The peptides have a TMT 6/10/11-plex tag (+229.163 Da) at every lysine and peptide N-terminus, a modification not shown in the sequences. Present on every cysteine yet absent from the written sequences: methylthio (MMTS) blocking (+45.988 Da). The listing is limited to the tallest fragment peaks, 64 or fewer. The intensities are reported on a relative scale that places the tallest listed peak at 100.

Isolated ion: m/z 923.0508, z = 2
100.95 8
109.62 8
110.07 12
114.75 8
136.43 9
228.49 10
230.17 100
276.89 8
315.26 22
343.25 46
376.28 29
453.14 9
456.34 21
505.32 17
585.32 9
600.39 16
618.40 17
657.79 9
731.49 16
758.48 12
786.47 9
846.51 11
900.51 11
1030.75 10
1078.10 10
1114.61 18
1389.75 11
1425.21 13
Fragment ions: 376.28 y1 +K, 505.32 y2 +E, 618.40 y3 +L, 731.49 y4 +I, 846.51 y5 +D, 1389.75 y10, 343.25 b1 +L, 456.34 b2 +I, 600.39 b4 +SG, 786.47 b5 +W, 900.51 b6 +N, 1114.61 b8 +VD, 315.26 a1, 758.48 a5, 230.17 intact tag
Matches: {"LISGWNVDILEK": "99%"}
Mods: only the fixed ones
Chemical formula: C80[13C]8H143N17[15N]2O23
Matched intensity: 74%
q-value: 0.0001
Species: Oryctolagus cuniculus
Observed mass: 1844.087 Da
Residues whose order the peaks leave open: S3-G4

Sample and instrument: The sample under study is from Oryctolagus cuniculus. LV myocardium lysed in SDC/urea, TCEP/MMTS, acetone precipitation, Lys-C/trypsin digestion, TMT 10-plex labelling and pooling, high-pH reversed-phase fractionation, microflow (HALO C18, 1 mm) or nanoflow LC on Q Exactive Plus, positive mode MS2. Conditions of this sample: strain: New Zealand White; material: left ventricular myocardium; tmt channels: daunorubicin-treated and saline control, 3 animals each. Proteolytic enzyme: trypsin. Spectra were acquired by HCD fragmentation.